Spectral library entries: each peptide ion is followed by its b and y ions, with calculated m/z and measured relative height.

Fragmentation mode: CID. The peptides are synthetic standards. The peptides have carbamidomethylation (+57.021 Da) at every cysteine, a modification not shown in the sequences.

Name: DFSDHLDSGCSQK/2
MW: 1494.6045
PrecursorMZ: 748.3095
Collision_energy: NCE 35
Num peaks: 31
263.103 4 b2
275.171 1 y2
350.135 1 b3
358.156 2 b6²⁺
362.203 7 y3
391.161 2 y7²⁺
447.703 4 y8²⁺
459.185 2 b8²⁺
465.162 2 b4
516.232 48 y9²⁺
522.234 6 y4
567.711 5 b10²⁺
573.746 45 y10²⁺
579.255 20 y5
602.221 60 b5
617.262 82 y11²⁺
666.288 76 y6
675.257 7 b12²⁺
690.796 100 y12²⁺
715.305 49 b6
781.315 70 y7
830.332 34 b7
894.399 98 y8
917.364 8 b8
974.385 5 b9
1031.458 13 y9
1134.416 8 b10
1146.484 19 y10
1221.448 5 b11
1233.516 14 y11
1349.506 11 b12

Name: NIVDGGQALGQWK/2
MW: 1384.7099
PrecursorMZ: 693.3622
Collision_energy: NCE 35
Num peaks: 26
228.134 17 b2
327.203 24 b3
333.192 19 y2
442.230 9 b4
444.240 3 y8²⁺
461.251 7 y3
472.751 1 y9²⁺
499.251 5 b5
518.272 76 y4
530.265 3 y10²⁺
556.273 4 b6
579.799 63 y11²⁺
631.356 26 y5
636.341 9 y12²⁺
684.331 55 b7
702.393 24 y6
755.368 15 b8
830.452 9 y7
868.452 42 b9
887.473 18 y8
925.474 8 b10
944.495 43 y9
1053.532 25 b11
1059.522 98 y10
1158.590 100 y11
1239.612 16 b12

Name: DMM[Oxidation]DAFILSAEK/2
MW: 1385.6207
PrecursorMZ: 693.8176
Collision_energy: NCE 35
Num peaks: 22
247.075 4 b2
276.155 6 y2
347.193 14 y3
394.110 17 b3
404.234 2 y7²⁺
434.225 100 y4
509.137 12 b4
547.309 65 y5
570.784 89 y10²⁺
580.174 57 b5
636.304 27 y11²⁺
660.393 74 y6
727.243 38 b6
807.461 97 y7
840.327 40 b7
878.498 24 y8
953.411 78 b8
993.525 63 y9
1040.443 16 b9
1111.480 4 b10
1140.561 32 y10
1240.522 12 b11